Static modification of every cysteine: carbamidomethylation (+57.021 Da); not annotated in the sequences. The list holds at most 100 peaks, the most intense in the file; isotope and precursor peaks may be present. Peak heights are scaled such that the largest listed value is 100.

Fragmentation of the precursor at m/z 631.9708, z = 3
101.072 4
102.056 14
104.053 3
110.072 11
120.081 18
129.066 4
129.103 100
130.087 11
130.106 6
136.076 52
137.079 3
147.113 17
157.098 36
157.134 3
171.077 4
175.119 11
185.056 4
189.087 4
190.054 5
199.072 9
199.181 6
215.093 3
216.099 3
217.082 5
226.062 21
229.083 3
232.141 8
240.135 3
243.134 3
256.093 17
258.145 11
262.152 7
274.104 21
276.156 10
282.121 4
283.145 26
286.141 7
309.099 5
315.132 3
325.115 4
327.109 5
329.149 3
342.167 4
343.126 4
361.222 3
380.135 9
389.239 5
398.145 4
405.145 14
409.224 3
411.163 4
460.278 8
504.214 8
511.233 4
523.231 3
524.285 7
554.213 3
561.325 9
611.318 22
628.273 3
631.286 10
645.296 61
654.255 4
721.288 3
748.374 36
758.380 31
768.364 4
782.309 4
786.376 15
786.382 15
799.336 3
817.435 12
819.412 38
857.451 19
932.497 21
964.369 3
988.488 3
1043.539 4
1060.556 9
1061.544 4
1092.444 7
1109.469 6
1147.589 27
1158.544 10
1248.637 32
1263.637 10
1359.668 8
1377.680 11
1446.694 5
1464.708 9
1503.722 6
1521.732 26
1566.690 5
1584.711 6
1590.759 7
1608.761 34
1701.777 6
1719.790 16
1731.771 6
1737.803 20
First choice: GVESGSETSQLAHSYVSR (prob. 0.99)
Modified residues: none; Calculated monoisotopic mass: 1892.8864 Da; Share of listed intensity explained: 57%; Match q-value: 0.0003; From protein: Adenylate kinase, putative (1F7.200, Q586D5); Protein positions: 87-104; Species: Trypanosoma brucei; Precursor neutral mass: 1892.891 Da
What each peak is:
- 175.119: y1+
- 262.152: y2+
- 361.222: y3+
- 524.285: y4+
- 611.318: y5+
- 748.374: y6+
- 819.412: y7+
- 932.497: y8+
- 1060.556: y9+
- 1147.589: y10+
- 1248.637: y11+
- 1377.680: y12+
- 1464.708: y13+
- 1521.732: y14+
- 1608.761: y15+
- 1737.803: y16+
- 157.098: b2+
- 286.141: b3+
- 1719.790: b17+
- 1359.668: y12-H2O+
- 1446.694: y13-H2O+
- 1503.722: y14-H2O+
- 1590.759: y15-H2O+
- 1701.777: b17-H2O+
- 129.103: a2+
- 258.145: a3+
- 171.077: int. TS-H2O
- 189.087: int. TS
- 199.072: int. ES-H2O
- 216.099: int. SQ
- 217.082: int. ES
- 256.093: int. ESG-H2O
- 274.104: int. ESG
- 409.224: int. LAHS
- 101.072: imm(Q)
- 102.056: imm(E)
- 110.072: imm(H)
- 136.076: imm(Y)
- 130.106: a2+ isotope
- 137.079: imm(Y) isotope

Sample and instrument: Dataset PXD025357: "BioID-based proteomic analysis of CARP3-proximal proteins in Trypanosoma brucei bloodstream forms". Organism(s): Trypanosoma brucei. Conditions of this sample: material: cells; time: bloodstream form. Enzymatic digestion was performed using trypsin. The mass spectrometer used for acquisition was Q Exactive. Note that fragments of known charge are reported as if singly charged.